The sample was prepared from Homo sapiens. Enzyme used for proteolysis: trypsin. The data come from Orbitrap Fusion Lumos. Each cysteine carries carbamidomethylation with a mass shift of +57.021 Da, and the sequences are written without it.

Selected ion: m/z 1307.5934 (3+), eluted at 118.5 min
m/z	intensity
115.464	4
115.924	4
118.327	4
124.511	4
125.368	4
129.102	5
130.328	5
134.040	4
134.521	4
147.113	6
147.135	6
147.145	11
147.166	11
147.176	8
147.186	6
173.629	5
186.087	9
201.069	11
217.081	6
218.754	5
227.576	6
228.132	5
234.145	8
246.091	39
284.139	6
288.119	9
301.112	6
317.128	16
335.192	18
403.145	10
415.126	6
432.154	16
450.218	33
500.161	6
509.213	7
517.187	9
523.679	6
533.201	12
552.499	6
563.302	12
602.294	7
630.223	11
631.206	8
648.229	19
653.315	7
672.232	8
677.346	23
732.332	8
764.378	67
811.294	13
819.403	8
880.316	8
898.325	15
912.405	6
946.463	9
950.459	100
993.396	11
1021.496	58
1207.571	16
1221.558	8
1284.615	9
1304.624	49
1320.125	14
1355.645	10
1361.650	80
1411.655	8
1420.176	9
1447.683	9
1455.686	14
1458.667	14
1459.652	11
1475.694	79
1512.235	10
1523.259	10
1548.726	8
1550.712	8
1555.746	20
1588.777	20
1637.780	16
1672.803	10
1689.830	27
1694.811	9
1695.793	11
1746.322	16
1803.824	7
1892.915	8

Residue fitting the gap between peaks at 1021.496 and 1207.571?
The separation is 186.075, consistent with tryptophan (W) at residue mass 186.079.

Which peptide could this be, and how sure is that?
MNADTDYSIAEAAFNKGETAMTINGPWAWSNIDTSK [firm]

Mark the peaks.
- 129.102: y1-H2O
- 147.113: y1
- 186.087: internal-NA
- 217.081: internal-DT
- 228.132: internal-IN
- 234.145: y2
- 246.091: b2
- 284.139: internal-PW
- 288.119: internal-ADT
- 301.112: internal-NAD
- 317.128: b3
- 335.192: y3
- 403.145: internal-ADTD
- 415.126: b4-NH3
- 432.154: b4
- 450.218: y4
- 533.201: b5
- 563.302: y5
- 630.223: b6-H2O
- 631.206: b6-NH3
- 648.229: b6
- 677.346: y6
- 764.378: y7
- 811.294: b7
- 880.316: b8-H2O
- 898.325: b8
- 946.463: y17²⁺
- 950.459: y8
- 993.396: b9-H2O
- 1021.496: y9
- 1207.571: y10
- 1284.615: y23²⁺
- 1304.624: y11
- 1320.125: y24²⁺
- 1355.645: y25²⁺
- 1361.650: y12
- 1411.655: y26-NH3²⁺
- 1420.176: y26²⁺
- 1455.686: y27²⁺
- 1458.667: y13-NH3
- 1475.694: y13
- 1512.235: y28²⁺
- 1555.746: y29²⁺
- 1588.777: y14
- 1672.803: y15-NH3
- 1689.830: y15
- 1803.824: y16-NH3

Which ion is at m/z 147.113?
At m/z 147.113: y1, corresponding to the last residue (K), charge 1+.

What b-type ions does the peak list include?
b2, b3, b4, b5, b6, b7 and b8.